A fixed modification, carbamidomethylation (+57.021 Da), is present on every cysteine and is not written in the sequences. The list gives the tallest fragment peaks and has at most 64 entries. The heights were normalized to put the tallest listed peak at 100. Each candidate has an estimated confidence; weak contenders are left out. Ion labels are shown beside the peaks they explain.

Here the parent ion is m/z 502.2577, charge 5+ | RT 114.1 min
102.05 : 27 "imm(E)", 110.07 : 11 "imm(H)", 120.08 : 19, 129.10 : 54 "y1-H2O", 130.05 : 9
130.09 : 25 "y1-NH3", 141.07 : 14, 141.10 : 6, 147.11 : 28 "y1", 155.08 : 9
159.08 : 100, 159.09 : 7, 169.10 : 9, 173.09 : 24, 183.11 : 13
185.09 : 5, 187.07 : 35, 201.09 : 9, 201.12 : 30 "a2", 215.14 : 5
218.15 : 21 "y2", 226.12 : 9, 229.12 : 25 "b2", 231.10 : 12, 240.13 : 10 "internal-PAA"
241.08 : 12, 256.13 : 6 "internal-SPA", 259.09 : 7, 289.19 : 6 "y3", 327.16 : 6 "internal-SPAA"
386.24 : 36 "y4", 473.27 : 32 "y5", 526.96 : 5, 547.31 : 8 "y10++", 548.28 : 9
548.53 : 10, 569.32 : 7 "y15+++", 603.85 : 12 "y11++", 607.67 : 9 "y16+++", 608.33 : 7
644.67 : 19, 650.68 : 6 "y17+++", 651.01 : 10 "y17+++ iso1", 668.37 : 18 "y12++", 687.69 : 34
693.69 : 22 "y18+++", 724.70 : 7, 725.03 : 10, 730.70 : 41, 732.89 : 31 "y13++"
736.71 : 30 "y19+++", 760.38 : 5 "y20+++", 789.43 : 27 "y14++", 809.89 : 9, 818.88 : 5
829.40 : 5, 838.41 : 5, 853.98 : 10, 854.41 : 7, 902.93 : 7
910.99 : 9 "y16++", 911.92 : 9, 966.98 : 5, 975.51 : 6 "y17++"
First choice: IDAEEEDKLEEILRDHVSPAAK
ID confidence: 0.99
Elemental formula: C107H175N29O40
Calculated monoisotopic mass: 2506.2551 Da
Mass error: -1.2 ppm
Cleavages seen: 16 of 21
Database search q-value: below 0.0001
Observed mass: 2506.252 Da
Order not shown by the fragments: I1-D2, L13-V17

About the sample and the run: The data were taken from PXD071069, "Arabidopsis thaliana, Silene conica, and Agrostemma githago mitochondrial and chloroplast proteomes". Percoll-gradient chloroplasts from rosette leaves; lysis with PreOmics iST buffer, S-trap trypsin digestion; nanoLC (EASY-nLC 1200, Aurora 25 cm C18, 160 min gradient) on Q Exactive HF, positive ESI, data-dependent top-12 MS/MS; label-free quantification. Protease: trypsin. The peptide ions were fragmented by HCD; the mass spectrometer was Q Exactive HF.